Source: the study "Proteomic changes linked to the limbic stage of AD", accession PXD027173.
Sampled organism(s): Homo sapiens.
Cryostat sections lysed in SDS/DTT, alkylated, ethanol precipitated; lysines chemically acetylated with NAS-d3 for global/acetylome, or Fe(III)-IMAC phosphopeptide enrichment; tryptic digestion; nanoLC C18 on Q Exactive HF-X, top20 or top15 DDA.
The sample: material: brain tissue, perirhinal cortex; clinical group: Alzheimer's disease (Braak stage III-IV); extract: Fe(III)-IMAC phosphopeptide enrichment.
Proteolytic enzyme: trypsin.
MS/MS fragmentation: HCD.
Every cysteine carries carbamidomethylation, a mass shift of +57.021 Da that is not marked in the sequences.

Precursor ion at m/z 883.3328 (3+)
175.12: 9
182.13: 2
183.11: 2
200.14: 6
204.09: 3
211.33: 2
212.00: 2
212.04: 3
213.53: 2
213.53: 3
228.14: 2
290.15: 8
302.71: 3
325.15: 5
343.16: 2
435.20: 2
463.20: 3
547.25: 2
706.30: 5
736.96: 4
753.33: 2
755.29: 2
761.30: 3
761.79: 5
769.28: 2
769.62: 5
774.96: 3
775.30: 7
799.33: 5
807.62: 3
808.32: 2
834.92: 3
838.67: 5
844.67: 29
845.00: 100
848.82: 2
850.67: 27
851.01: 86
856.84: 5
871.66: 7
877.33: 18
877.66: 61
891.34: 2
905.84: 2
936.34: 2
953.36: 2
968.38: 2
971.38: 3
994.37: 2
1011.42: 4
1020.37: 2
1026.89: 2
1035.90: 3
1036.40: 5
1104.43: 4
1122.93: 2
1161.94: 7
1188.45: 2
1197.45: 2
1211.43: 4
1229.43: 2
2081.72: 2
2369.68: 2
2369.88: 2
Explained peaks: {"y1": 175.12, "a2": 200.14, "b2": 228.14, "y2": 290.15, "b3-H2O": 325.15, "b3": 343.16, "b4-NH3": 463.20, "y4": 547.25, "y11-H3PO4++": 706.30, "y6-H3PO4": 753.33, "y11++": 755.29, "b13-H2O++": 761.30, "b13-NH3++": 761.79, "y18+++": 769.28, "y13-H3PO4++": 799.33, "y19+++": 807.62, "parent-H3PO4+++": 850.67, "y14-H3PO4++": 856.84, "parent-H2O+++": 877.33, "parent-NH3+++": 877.66, "y14++": 905.84, "b8-NH3": 936.34, "b8": 953.36, "y16-H3PO4++": 971.38, "y8-H3PO4": 1011.42, "y16++": 1020.37, "y17-H3PO4++": 1035.90, "y17-H3PO4++ isotope": 1036.40, "y18-H3PO4++": 1104.43, "y19-H3PO4++": 1161.94, "b20-H3PO4++": 1188.45}
Best candidate: QVDHENDDADREDEEHS(ph)QEDR, probability 99%
Modifications: phosphorylation on S17
Molecular formula: C98H147N34O51P
Matched intensity: 41%
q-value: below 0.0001
Protein match: DmX-like protein 2 (DMXL2, Q8TDJ6)
Residues: 418-438
Organism: Homo sapiens
Measured neutral mass: 2646.977 Da
Residues whose order the peaks leave open: Q1-V2, H4-E5, N6-D7, A9-D10, R11-S17, Q18-E19